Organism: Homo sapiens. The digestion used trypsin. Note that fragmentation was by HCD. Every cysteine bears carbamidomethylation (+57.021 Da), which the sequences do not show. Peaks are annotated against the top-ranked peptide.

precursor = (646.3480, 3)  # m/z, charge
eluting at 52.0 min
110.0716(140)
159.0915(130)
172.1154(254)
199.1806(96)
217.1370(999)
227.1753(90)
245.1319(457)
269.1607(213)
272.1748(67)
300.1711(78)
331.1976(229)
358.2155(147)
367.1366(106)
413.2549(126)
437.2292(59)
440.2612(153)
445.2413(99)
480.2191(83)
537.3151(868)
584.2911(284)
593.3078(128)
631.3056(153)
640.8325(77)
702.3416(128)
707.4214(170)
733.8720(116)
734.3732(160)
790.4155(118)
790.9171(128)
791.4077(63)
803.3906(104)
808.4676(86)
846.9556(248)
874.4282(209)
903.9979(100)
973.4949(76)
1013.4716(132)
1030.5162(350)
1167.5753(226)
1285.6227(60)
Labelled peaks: y3+ = 331.1976 | y4+ = 445.2413 | y6+ = 631.3056 | y7+ = 702.3416 | y8+ = 803.3906 | y9+ = 874.4282 | y10+ = 973.4949 | y11+ = 1030.5162 | y12+ = 1167.5753 | y12++ = 584.2911 | y13++ = 640.8325 | y14++ = 733.8720 | y15++ = 790.4155 | y16++ = 846.9556 | b2+ = 245.1319 | b3+ = 358.2155 | a2+ = 217.1370 | int(LL-CO) = 199.1806 | int(LL) = 227.1753 | int(IW-CO) = 272.1748 | int(IW) = 300.1711 | int(LIW) = 413.2549 | int(WLH) = 437.2292 | H immonium = 110.0716 | W immonium = 159.0915 | y14++ 13C = 734.3732 | y15++ 13C = 790.9171
Top candidate: MLLIWLHGVATAGENPSK (99%)
PTMs: none | Chemical formula: C88H141N23O24S | Error: -1.0 ppm | Explained intensity: 68% | Bond coverage: 13 of 17 | From protein: Ankyrin repeat and death domain-containing protein 1A (ANKDD1A, Q495B1) | Position in protein: 462-479 | Taxon: Homo sapiens